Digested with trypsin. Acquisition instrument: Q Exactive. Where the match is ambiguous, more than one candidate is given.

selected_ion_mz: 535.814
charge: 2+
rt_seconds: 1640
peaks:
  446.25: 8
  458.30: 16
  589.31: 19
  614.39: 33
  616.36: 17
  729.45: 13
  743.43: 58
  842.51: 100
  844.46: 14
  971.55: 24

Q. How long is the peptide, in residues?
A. 9 residues in total.

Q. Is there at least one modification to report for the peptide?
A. Yes, it carries formylation on K5.

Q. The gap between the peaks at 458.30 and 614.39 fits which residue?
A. Difference 156.09, in line with lysine (K) with formylation (residue mass 156.09).

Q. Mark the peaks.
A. y4 (458.30), y5 +K(fo) (614.39), y6 +E (743.43), y7 +V (842.51), y8 +E (971.55)

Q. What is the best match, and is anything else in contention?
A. VEVEK(fo)IIGR [90%]

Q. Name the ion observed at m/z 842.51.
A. m/z 842.51 represents y7, namely the last 7 residues (VEKIIGR), charge 1+.